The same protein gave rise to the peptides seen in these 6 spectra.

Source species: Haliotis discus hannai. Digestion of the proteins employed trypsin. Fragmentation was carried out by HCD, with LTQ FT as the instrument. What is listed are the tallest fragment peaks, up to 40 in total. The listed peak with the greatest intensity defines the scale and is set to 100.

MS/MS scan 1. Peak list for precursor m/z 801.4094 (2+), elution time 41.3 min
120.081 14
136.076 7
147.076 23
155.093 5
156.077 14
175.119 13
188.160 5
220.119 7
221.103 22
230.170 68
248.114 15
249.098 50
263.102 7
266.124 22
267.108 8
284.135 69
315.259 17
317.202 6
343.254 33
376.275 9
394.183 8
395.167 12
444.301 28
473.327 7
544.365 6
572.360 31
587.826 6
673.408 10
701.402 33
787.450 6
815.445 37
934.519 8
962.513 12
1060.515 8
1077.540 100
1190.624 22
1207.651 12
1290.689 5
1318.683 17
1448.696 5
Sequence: (tmt)-LTQENFDLQHQ
Posterior probability: 99%
Fragment matches: {"120.08": "imm F", "147.08": "y(1)", "230.17": "tag ion", "263.10": "internal-FD", "266.12": "y(2)-H2O", "267.11": "y(2)-NH3", "284.14": "y(2)", "315.26": "a(1)", "343.25": "b(1)", "394.18": "y(3)-H2O", "395.17": "y(3)-NH3", "444.30": "b(2)", "544.37": "a(3)", "572.36": "b(3)", "673.41": "a(4)", "701.40": "b(4)", "787.45": "a(5)", "815.45": "b(5)", "934.52": "a(6)", "962.51": "b(6)", "1060.52": "b(7)-NH3", "1077.54": "b(7)", "1190.62": "b(8)", "1290.69": "a(9)", "1318.68": "b(9)"}

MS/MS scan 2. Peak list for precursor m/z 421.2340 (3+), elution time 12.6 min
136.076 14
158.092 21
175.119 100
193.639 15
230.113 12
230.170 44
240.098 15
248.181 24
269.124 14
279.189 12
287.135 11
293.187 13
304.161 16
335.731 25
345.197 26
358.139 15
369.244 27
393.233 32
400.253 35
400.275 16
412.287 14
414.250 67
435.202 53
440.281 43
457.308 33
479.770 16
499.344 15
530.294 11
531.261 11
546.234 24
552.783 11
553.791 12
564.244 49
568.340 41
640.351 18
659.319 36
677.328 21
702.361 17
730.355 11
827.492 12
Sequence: (tmt)-RAQLEMER
Posterior probability: 99%
Fragment matches: {"158.09": "y(1)-NH3", "175.12": "y(1)", "193.64": "b(1)^2", "230.17": "tag ion", "287.14": "y(2)-NH3", "293.19": "b(3)^2", "304.16": "y(2)", "414.25": "b(5)^2", "435.20": "y(3)", "440.28": "b(2)-NH3", "457.31": "b(2)", "479.77": "b(6)^2", "546.23": "y(4)-H2O", "564.24": "y(4)", "568.34": "b(3)-NH3", "659.32": "y(5)-H2O", "677.33": "y(5)", "827.49": "b(5)"}

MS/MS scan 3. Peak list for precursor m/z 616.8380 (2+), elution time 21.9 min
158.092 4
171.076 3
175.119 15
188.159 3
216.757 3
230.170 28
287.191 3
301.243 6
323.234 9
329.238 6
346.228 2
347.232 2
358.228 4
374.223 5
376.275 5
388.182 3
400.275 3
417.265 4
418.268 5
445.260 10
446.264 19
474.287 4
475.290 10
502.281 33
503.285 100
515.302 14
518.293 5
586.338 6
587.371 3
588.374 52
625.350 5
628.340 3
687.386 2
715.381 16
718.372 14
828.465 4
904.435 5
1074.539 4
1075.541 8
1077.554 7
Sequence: (tmt)-VAN(deam)AELTER
Posterior probability: 99%
Fragment matches: {"158.09": "y(1)-NH3", "175.12": "y(1)", "230.17": "tag ion", "301.24": "a(1)", "329.24": "b(1)", "388.18": "y(3)-NH3", "400.28": "b(2)", "515.30": "b(3)", "518.29": "y(4)", "586.34": "b(4)", "687.39": "a(5)", "715.38": "b(5)", "718.37": "y(6)", "828.47": "b(6)", "904.44": "y(8)"}

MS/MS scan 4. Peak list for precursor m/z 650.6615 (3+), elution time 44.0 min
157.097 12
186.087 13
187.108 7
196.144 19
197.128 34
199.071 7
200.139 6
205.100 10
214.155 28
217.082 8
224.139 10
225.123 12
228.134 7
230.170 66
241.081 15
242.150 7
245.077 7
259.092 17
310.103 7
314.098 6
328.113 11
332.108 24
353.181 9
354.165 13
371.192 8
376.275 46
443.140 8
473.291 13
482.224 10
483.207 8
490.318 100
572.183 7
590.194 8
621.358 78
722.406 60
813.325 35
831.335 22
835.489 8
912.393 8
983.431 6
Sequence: QIEESEDVANLTMNK(tmt)
Posterior probability: 99%
Fragment matches: {"186.09": "internal-AN", "199.07": "internal-ES-H2O", "200.14": "internal-NL-CO", "214.16": "a(2)", "217.08": "internal-ES", "224.14": "b(2)-H2O", "225.12": "b(2)-NH3", "228.13": "internal-NL", "230.17": "tag ion", "241.08": "internal-EE-H2O", "242.15": "b(2)", "245.08": "internal-ED", "259.09": "internal-EE", "314.10": "internal-SED-H2O", "332.11": "internal-SED", "353.18": "b(3)-H2O", "354.17": "b(3)-NH3", "371.19": "b(3)", "376.28": "y(1)", "473.29": "y(2)-NH3", "482.22": "b(4)-H2O", "483.21": "b(4)-NH3", "490.32": "y(2)", "621.36": "y(3)", "722.41": "y(4)", "813.33": "b(7)-H2O", "831.34": "b(7)", "835.49": "y(5)", "912.39": "b(8)-H2O", "983.43": "b(9)-H2O"}

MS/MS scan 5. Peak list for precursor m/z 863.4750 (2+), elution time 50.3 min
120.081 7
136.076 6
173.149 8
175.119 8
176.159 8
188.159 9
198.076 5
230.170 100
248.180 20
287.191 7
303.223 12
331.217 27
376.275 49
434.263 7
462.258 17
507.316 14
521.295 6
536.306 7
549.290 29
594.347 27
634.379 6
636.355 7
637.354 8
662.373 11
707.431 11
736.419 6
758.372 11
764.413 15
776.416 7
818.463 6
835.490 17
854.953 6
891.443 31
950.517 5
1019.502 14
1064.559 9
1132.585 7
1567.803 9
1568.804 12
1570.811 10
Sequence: (tmt)-TMSINDQLSMK(tmt)
Posterior probability: 90%
Fragment matches: {"230.17": "tag ion", "303.22": "a(1)", "331.22": "b(1)", "376.28": "y(1)", "434.26": "a(2)", "462.26": "b(2)", "507.32": "y(2)", "521.30": "a(3)", "549.29": "b(3)", "594.35": "y(3)", "634.38": "a(4)", "662.37": "b(4)", "707.43": "y(4)", "776.42": "b(5)", "818.46": "y(5)-NH3", "835.49": "y(5)", "854.95": "parent-NH3^2", "891.44": "b(6)", "950.52": "y(6)", "1019.50": "b(7)", "1064.56": "y(7)", "1132.59": "b(8)"}

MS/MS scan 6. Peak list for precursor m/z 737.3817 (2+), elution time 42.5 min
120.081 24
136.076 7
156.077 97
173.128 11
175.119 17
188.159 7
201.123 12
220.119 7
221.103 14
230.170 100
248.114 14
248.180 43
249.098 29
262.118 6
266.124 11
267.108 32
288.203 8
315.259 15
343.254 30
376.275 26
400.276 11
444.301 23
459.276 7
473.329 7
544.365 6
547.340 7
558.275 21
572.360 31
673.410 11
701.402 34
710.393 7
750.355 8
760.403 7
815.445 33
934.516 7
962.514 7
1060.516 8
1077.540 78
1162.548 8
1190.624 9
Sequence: (tmt)-LTQENFDLQH
Posterior probability: 99%
Fragment matches: {"120.08": "imm F", "156.08": "y(1)", "230.17": "tag ion", "262.12": "internal-NF", "266.12": "y(2)-H2O", "267.11": "y(2)-NH3", "315.26": "a(1)", "343.25": "b(1)", "444.30": "b(2)", "544.37": "a(3)", "572.36": "b(3)", "673.41": "a(4)", "701.40": "b(4)", "815.45": "b(5)", "934.52": "a(6)", "962.51": "b(6)", "1060.52": "b(7)-NH3", "1077.54": "b(7)", "1190.62": "b(8)"}

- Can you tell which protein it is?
  Paramyosin (A0A286QYA2).

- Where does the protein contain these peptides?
  LTQENFDLQH (202-211), LTQENFDLQHQ (202-212), VANAELTER (408-416), RAQLEMER (452-459), TMSINDQLSMK (787-797), QIEESEDVANLTMNK (804-818).

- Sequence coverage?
  6% of the sequence (54 out of 860 residues).